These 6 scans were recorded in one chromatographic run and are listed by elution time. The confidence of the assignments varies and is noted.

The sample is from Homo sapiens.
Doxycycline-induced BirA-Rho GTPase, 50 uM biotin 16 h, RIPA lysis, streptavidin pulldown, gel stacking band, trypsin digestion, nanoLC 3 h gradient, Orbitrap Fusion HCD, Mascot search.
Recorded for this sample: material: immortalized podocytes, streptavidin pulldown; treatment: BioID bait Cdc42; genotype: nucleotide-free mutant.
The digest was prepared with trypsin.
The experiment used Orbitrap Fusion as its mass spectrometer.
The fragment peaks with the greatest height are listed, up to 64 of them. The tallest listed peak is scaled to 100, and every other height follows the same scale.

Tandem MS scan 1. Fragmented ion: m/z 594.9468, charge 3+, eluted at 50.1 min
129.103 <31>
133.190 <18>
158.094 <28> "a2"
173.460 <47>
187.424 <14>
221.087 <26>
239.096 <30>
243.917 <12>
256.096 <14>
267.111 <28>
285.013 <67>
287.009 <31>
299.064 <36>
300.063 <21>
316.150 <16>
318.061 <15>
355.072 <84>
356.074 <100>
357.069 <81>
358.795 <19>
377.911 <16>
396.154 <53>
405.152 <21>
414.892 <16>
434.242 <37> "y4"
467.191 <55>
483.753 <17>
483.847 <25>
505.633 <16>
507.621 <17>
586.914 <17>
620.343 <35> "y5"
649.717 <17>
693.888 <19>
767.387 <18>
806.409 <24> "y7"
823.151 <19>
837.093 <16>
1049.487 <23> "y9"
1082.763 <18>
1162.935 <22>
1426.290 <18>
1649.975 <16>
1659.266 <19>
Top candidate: NAEQYKDQADK(cm)ASTR
Reliability: tentative
Not ruled out: -

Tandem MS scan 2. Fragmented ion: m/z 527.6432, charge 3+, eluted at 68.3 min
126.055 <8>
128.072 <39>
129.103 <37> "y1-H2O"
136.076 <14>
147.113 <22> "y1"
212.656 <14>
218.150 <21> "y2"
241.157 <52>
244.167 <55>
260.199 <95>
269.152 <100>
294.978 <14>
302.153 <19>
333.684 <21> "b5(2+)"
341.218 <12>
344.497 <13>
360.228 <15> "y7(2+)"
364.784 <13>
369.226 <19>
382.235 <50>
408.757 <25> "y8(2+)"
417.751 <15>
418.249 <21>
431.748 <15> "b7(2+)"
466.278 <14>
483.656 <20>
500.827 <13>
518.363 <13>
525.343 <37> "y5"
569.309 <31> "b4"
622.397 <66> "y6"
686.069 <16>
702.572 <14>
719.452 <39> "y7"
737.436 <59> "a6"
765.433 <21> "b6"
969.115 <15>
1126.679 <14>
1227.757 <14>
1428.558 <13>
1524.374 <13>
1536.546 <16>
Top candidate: RPEK(cm)PVPPPPPIAK
Reliability: leaning
Not ruled out: -

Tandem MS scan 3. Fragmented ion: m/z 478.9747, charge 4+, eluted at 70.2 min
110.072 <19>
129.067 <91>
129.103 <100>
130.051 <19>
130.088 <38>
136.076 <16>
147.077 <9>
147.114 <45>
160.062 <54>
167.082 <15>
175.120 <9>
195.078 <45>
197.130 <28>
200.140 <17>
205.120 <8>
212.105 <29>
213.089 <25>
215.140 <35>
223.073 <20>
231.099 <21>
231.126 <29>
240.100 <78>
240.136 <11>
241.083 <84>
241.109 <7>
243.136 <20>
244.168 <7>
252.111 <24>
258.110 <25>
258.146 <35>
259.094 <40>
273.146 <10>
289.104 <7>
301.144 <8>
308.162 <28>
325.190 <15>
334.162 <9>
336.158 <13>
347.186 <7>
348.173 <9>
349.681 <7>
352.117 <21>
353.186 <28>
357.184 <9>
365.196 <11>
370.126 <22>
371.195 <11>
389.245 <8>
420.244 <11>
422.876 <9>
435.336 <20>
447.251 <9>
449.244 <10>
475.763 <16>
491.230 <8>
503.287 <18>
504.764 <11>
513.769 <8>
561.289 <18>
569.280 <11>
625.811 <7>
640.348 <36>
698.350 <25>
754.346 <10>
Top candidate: no peptide assigned

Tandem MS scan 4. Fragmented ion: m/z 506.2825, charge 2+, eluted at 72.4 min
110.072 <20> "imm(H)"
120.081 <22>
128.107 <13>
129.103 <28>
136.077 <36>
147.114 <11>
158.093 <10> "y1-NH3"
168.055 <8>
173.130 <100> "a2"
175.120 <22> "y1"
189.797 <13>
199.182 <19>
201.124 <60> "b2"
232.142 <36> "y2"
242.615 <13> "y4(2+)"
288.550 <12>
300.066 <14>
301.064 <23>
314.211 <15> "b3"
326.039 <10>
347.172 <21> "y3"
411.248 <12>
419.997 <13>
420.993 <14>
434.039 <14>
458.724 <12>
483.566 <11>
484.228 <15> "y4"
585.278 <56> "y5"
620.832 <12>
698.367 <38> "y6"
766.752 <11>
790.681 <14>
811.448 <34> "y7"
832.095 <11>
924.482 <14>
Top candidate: SILLTHDGR
Reliability: confident
Not ruled out: -

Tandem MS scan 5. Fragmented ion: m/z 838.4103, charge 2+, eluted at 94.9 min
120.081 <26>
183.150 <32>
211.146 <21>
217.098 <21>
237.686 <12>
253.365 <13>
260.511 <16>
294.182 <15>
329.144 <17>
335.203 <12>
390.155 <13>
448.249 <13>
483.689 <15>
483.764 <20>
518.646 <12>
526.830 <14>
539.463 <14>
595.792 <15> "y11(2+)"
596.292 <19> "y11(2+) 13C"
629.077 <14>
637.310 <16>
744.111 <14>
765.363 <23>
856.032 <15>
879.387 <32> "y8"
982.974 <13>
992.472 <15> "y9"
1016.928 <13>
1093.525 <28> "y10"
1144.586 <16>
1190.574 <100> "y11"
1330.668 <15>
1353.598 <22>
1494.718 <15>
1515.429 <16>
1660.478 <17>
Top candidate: SSTPLPTIS(fo)SSAENTR
Reliability: doubtful
Not ruled out: SSTPLPTISS(fo)SAENTR (doubtful); SSTPLPTISSS(fo)AENTR (doubtful)

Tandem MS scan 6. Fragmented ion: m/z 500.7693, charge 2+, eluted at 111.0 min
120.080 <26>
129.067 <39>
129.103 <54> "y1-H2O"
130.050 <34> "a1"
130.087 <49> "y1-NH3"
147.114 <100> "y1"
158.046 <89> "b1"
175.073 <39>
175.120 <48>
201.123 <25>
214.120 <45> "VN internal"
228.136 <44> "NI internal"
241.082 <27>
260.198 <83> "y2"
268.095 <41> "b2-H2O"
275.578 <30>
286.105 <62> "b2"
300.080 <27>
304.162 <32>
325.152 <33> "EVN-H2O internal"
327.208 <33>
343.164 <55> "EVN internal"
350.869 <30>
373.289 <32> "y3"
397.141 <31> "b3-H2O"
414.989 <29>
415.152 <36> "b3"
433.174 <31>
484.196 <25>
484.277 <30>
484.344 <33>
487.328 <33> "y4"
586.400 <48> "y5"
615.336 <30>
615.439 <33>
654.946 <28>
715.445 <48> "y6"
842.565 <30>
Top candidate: (fo)-EQEVNILK
Reliability: fairly confident
Not ruled out: -